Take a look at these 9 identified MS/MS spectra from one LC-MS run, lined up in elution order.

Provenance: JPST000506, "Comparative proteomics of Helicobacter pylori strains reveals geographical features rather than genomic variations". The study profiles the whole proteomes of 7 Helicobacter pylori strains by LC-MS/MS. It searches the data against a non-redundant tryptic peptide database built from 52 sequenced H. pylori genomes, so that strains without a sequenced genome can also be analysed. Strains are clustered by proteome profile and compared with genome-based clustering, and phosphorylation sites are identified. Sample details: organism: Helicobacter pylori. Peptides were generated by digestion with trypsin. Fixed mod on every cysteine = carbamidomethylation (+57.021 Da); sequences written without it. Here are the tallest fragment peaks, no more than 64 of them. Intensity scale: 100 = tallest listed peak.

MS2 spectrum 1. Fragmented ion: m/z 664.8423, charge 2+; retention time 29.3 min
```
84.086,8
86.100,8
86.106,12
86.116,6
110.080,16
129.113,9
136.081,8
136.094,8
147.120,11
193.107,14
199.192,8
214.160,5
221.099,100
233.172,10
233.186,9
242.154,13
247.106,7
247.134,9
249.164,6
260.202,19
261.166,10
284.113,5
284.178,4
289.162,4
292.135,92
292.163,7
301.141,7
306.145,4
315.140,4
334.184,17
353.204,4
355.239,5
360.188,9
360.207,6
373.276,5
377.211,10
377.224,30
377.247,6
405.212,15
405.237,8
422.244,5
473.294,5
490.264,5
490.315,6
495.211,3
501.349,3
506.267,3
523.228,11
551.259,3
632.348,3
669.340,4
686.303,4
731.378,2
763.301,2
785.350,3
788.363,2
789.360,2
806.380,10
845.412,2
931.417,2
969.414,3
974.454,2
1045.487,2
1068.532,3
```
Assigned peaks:
284.178 → y2
669.340 → y6
806.380 → y7
1068.532 → y9
261.166 → b2
731.378 → b6
974.454 → b8
1045.487 → b9
788.363 → y7-H2O
789.360 → y7-NH3
233.172 → a2
ID: LFVYHAENAHK
Reliability: 90%
Formula: C62H89N17O16 | Mass error: +2.1 ppm | Matched intensity: 8% | Protein: Protoporphyrinogen IX oxidase (HP_1484, O26018)

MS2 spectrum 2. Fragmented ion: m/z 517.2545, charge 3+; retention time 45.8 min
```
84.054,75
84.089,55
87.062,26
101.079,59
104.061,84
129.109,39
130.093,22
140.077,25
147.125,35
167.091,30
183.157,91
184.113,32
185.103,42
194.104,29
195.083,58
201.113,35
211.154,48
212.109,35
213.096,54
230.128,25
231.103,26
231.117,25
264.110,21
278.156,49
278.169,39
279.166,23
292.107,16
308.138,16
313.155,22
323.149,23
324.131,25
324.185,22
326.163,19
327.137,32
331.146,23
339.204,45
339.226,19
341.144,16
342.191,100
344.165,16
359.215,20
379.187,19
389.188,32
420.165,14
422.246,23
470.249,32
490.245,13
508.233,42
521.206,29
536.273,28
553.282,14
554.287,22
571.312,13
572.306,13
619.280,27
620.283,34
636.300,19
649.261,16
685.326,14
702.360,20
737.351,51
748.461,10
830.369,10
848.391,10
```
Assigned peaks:
278.156 → y2
508.233 → y4
636.300 → y5
737.351 → y6
490.245 → y8 2+
342.191 → b3
470.249 → b4
571.312 → b5
685.326 → b6
389.188 → y3-H2O
619.280 → y5-NH3
848.391 → y7-NH3
324.185 → b3-H2O
553.282 → b5-H2O
554.287 → b5-NH3
201.113 → a2
339.204 → internal PIQ
344.165 → internal QTN
ID: MPIQTNQTQTEMK
Reliability: 99%
Formula: C63H108N18O23S2 | Mass error: +9.1 ppm | Matched intensity: 28%

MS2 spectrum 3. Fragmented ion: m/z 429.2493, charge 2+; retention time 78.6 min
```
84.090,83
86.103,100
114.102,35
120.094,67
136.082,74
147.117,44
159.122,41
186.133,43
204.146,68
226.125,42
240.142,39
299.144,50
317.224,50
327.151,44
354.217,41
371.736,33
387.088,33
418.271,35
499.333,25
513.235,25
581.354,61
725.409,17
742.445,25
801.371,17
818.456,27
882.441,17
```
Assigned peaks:
147.117 → y1
317.224 → y3
418.271 → y4
ID: IYYTLGK
Reliability: 90%
Formula: C42H64N8O11 | Mass error: +17.0 ppm | Matched intensity: 11% | Protein: Chorismate dehydratase (mqnA, A0A1Q9J9N7)

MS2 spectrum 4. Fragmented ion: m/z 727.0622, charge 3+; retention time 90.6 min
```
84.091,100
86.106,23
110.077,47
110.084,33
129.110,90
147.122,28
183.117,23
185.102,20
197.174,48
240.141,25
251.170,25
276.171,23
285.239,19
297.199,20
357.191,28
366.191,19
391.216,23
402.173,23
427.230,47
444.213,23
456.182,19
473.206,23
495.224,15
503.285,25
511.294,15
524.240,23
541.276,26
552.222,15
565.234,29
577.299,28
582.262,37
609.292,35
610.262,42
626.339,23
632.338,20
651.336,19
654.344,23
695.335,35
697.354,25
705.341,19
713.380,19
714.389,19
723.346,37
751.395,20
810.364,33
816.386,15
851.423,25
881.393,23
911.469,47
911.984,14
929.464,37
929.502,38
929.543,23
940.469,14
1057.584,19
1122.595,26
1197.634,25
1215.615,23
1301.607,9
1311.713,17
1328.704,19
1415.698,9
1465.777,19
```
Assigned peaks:
503.285 → y4
632.338 → y5
929.502 → y8
1057.584 → y9
1215.615 → y11
1328.704 → y12
1465.777 → y13
911.984 → y17 2+
714.389 → b7
851.423 → b8
1122.595 → b11
911.469 → y8-H2O
1197.634 → y11-H2O
1311.713 → y12-NH3
511.294 → b5-H2O
626.339 → b6-NH3
697.354 → b7-NH3
444.213 → internal SIEN
654.344 → internal PSIENL
ID: KIDTANAHLSAKPSIENLEK
Reliability: 90%
Formula: C94H159N27O32 | Mass error: +0.1 ppm | Matched intensity: 26% | Protein: Trigger factor (tig, A0AAE7ANJ9)

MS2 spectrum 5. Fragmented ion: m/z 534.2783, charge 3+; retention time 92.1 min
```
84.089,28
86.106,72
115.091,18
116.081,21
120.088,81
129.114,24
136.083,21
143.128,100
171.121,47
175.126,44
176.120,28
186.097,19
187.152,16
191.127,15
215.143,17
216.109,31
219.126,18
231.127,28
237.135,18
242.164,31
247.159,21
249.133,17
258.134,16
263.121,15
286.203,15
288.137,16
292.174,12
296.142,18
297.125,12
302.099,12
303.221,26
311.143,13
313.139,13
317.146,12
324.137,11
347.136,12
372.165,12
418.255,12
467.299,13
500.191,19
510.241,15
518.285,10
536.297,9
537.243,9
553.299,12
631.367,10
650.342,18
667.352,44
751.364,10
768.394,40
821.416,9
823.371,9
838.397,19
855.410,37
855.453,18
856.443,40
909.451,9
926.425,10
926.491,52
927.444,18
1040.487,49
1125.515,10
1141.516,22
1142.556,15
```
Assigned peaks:
303.221 → y2
553.299 → y4
667.352 → y5
768.394 → y6
855.453 → y7
926.491 → y8
1040.487 → y9
1141.516 → y10
536.297 → y4-NH3
650.342 → y5-NH3
751.364 → y6-NH3
838.397 → y7-NH3
909.451 → y8-NH3
129.114 → immonium R
ID: GLAAFTNASTNSYKR
Reliability: 99%
Formula: C69H109N21O23 | Mass error: +7.8 ppm | Matched intensity: 24% | Protein: Glutamine synthetase (glnA, P94845)

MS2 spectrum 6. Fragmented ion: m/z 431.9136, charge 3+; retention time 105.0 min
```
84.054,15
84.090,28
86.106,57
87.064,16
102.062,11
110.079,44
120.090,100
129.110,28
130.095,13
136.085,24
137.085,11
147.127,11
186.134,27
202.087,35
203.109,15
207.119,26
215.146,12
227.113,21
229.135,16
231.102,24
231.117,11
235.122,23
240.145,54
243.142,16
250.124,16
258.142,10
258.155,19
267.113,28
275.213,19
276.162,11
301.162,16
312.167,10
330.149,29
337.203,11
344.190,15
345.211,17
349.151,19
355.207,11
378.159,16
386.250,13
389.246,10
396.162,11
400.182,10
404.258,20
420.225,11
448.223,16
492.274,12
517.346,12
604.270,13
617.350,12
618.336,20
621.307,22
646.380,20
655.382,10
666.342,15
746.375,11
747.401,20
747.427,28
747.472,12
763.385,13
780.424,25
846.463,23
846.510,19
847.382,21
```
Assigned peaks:
275.213 → y2
404.258 → y3
517.346 → y4
646.380 → y5
747.427 → y6
846.510 → y7
349.151 → b3
448.223 → b4
386.250 → y3-H2O
207.119 → a2
420.225 → a4
ID: FSNVVTEIEKK
Reliability: 90%
Formula: C58H96N14O19 | Mass error: +16.5 ppm | Matched intensity: 16%

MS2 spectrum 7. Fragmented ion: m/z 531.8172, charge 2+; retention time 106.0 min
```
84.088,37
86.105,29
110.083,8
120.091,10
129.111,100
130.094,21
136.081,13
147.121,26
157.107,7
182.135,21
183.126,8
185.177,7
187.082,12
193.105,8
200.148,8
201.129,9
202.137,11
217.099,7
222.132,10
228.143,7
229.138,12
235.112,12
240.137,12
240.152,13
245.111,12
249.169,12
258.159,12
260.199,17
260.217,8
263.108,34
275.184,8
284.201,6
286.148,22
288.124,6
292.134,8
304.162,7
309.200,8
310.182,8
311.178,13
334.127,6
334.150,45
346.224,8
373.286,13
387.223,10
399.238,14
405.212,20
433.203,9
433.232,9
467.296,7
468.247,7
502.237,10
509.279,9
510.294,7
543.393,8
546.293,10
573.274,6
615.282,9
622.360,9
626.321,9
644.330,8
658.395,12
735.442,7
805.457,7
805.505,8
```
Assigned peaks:
260.199 → y2
373.286 → y3
543.393 → y5
805.505 → y7
467.296 → y8 2+
405.212 → b3
240.137 → b2-H2O
502.237 → b4-H2O
573.274 → b5-H2O
ID: EKFDAVILK
Reliability: 90%
Formula: C50H83N11O14 | Mass error: +7.3 ppm | Matched intensity: 12% | Protein: Protein translocase subunit SecA (secA, O25475)

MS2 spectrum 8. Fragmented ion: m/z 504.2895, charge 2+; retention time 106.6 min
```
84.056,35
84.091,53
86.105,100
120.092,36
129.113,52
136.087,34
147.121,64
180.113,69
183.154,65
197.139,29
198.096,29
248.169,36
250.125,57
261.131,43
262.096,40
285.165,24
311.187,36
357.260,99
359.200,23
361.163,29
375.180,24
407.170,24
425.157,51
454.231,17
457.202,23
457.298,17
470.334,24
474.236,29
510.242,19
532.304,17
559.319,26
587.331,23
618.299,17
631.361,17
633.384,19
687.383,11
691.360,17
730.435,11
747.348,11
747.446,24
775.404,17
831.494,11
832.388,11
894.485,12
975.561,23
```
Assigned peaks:
357.260 → y3
470.334 → y4
633.384 → y5
747.446 → y6
894.485 → y7
261.131 → b2
375.180 → b3
730.435 → y6-NH3
474.236 → b4-CH4SO
587.331 → b5-CH4SO
ID: IM[Oxidation]NYIPIK
Reliability: 99%
Formula: C47H78N10O12S | Mass error: +12.2 ppm | Matched intensity: 21% | Protein: Protein translocase subunit SecY (secY, O25879)

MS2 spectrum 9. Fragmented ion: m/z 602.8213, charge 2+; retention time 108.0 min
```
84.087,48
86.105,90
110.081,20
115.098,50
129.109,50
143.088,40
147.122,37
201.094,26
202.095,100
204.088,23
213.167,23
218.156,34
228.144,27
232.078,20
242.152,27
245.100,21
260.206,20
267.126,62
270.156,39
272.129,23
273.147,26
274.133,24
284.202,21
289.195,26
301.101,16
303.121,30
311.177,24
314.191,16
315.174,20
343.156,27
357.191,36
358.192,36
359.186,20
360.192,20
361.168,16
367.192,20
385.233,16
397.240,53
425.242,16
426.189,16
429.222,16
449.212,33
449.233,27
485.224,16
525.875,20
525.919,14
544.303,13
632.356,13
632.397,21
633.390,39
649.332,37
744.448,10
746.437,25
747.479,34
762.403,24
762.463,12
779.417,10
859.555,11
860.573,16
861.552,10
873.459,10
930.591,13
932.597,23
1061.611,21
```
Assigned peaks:
218.156 → y2
289.195 → y3
449.212 → y4
649.332 → y6
762.403 → y7
315.174 → b3
273.147 → y5-NH3 2+
873.459 → y8-NH3
426.189 → b4-NH3
ID: SNLQISICAAK
Reliability: 90%
Formula: C50H89N15O17S | Mass error: -0.1 ppm | Matched intensity: 13% | Protein: Holliday junction branch migration complex subunit RuvB (ruvB, O25699)